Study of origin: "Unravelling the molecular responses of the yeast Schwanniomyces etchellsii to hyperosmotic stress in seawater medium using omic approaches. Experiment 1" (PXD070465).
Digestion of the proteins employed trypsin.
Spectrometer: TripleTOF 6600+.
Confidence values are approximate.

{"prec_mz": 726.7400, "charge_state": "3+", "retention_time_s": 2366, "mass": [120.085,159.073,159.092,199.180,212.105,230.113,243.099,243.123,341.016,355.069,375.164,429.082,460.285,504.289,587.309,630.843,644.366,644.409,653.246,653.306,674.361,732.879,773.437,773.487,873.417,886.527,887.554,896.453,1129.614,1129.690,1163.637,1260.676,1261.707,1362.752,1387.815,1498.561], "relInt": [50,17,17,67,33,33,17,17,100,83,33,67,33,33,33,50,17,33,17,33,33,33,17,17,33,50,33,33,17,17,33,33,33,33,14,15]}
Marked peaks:
199.180 → a2
375.164 → PNY internal
460.285 → y4
587.309 → b6-H2O
630.843 → y11^2
644.409 → y6
773.437 → y7
886.527 → y8
1129.614 → b11
1163.637 → y10
1260.676 → y11
Candidate sequences:
1. LISGSFLVTPNYLEALELAK: probable
Modifications: none | Molecular formula: C102H164N22O30 | Theoretical neutral mass: 2177.1984 Da | Precursor error: -0.1 ppm | Backbone bonds with an ion: 7 of 19 | Measured neutral mass: 2177.198 Da | Order not shown by the fragments: L1-T9, A15-L16, E17-K20